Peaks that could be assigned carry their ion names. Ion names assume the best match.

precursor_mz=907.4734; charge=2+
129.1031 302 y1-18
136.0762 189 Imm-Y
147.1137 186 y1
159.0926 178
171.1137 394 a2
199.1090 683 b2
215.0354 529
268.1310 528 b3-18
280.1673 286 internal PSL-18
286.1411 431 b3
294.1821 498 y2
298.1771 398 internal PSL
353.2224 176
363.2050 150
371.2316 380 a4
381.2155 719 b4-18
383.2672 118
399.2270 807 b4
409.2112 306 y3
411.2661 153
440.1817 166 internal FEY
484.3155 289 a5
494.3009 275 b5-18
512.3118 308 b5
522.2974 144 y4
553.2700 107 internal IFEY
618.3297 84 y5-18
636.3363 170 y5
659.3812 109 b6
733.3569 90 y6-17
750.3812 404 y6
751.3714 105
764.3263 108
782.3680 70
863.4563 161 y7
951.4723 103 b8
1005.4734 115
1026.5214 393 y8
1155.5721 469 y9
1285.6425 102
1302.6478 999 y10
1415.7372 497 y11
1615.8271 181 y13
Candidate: TPSLIFEYINNIDFK (prob. 0.99)
Formula: C86H128N18O25 | Theoretical neutral mass: 1812.9298 Da | Precursor mass error: +1.3 ppm | Explained intensity: 86% | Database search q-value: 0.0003 | Protein match: non-specific serine/threonine protein kinase (PF3D7_1108400, Q8IIR9) | Location: 112-126 | Protein's organism: Plasmodium falciparum

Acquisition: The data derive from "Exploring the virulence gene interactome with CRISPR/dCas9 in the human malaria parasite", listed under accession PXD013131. Species sampled: Plasmodium falciparum 3D7. Recorded for this sample: strain: 3D7. The digesting enzyme was trypsin. Peptides were fragmented with HCD and the spectra were recorded on Q Exactive HF-X.